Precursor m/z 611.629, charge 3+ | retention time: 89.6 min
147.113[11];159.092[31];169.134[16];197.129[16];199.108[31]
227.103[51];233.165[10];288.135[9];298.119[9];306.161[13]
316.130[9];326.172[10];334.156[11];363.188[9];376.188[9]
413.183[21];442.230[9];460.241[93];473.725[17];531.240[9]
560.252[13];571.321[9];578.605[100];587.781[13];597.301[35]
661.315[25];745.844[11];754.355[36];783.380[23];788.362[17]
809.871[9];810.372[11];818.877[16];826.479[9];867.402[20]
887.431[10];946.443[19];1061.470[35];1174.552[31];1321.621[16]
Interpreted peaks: y1 (147.113); W immonium (159.092); a2 (169.134); b2 (197.129); int. PE-CO (199.108); int. PE (227.103); int. EW-CO (288.135); int. EW-H2O (298.119); int. WF-CO (306.161); int. EW (316.130); b3 (326.172); int. WF (334.156); y3 (363.188); int. FLD (376.188); int. PEW (413.183); y4-H2O (442.230); y4 (460.241); y7++ (473.725); y8++ (531.240); int. PEWF (560.252); y13+++ (578.605); y9++ (587.781); y5 (597.301); y10++ (661.315); y11-NH3++ (745.844); y11++ (754.355); y6 (783.380); int. PEWFLD (788.362); y12-H2O++ (809.871); y12-H2O++ isotope (810.372); y12++ (818.877); y13++ (867.402); b7 (887.431); y7 (946.443); y8 (1061.470); y9 (1174.552); y10 (1321.621)
Leading candidate: VPEWFLDYWHPSEK
Certainty: 99%
PTMs: none; Calculated monoisotopic mass: 1831.8570 Da; Intensity explained: 97%; Cleavages seen: 12 of 13; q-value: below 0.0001; Measured neutral mass: 1831.865 Da; Residues whose order the peaks leave open: S12-E13

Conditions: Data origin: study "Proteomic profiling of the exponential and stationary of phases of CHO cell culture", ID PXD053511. This one is from Cricetulus griseus. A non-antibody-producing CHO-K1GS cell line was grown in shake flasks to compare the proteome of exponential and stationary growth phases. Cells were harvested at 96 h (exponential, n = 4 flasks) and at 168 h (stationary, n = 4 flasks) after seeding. Sample details: strain: CHO-K1GS (non-antibody producing); material: cell pellet; medium: CD FortiCHO with 4 mM L-glutamine; treatment: cycloheximide before harvest; dose: 100 µg/ml for 5 min; time: 96 h (exponential phase). The protein sample was treated with trypsin for digestion. Instrument: Orbitrap Eclipse, HCD.